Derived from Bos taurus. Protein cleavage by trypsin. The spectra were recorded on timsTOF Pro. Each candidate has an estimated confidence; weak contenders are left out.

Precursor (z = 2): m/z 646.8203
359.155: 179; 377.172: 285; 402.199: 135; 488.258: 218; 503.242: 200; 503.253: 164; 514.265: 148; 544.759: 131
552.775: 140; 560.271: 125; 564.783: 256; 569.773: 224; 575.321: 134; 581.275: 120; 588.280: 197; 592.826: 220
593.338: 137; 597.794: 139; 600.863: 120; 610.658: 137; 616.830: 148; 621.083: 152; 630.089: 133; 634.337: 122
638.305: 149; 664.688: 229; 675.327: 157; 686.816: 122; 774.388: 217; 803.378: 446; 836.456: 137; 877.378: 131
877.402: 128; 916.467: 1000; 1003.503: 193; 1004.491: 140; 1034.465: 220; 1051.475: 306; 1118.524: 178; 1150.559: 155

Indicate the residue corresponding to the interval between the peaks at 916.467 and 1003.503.
Gap of 87.036 observed, consistent with residue mass 87.032 for serine (S).

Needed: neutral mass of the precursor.
1291.626 Da, from (m/z − 1.00728) × 2.

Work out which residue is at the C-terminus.
That is valine (V).

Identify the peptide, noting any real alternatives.
1) AAVYNHFISDGV (confidence 99%)

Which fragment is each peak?
y4	377.172
y7	774.388
y9	1051.475
y10	1150.559
b7	803.378
b7(2+)	402.199
b8	916.467
b9	1003.503
b10	1118.524
b11(2+)	588.280
y4-18	359.155
y9-17	1034.465
precursor-17(2+)	638.305

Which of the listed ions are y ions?
y4, y7, y9 and y10.

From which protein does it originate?
Complement C3 (C3, Q2UVX4), residues 913 to 924.

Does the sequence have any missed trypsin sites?
No, none.

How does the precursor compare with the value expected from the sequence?
theoretical_mz=646.8171; error=+4.9 ppm.